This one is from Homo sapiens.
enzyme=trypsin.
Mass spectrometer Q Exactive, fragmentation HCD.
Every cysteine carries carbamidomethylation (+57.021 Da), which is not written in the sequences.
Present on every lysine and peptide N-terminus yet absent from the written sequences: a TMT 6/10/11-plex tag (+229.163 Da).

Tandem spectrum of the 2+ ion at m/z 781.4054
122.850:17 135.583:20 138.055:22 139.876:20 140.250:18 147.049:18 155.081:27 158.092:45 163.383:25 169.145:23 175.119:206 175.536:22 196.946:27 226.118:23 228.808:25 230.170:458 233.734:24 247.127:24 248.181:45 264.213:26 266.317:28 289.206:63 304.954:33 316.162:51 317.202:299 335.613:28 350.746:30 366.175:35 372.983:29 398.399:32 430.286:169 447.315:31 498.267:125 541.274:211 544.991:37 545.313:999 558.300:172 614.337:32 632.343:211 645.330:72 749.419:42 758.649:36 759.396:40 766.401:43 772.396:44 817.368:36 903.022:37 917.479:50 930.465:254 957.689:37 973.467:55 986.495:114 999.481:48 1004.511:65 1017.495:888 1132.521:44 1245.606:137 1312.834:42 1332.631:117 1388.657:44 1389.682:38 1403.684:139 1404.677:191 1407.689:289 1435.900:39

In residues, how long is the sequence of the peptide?
Number of residues: 14.

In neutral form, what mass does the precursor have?
M = (m/z − 1.00728) × 2 = 1560.796 Da.

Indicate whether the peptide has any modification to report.
None to report.

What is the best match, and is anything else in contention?
1. SLDSPTSSPGAGTR - 0.99

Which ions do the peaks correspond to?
[(175.119, "y1"), (558.300, "y6"), (645.330, "y7"), (930.465, "y10"), (1017.495, "y11"), (1132.521, "y12"), (1245.606, "y13"), (317.202, "b1"), (430.286, "b2"), (545.313, "b3"), (632.343, "b4"), (917.479, "b7"), (1004.511, "b8"), (158.092, "y1-NH3"), (316.162, "y3-NH3"), (541.274, "y6-NH3"), (999.481, "y11-H2O"), (614.337, "b4-H2O"), (986.495, "b8-H2O"), (289.206, "a1"), (772.396, "p-H2O^2+"), (155.081, "internal PG"), (226.118, "internal PGA"), (230.170, "intact tag")]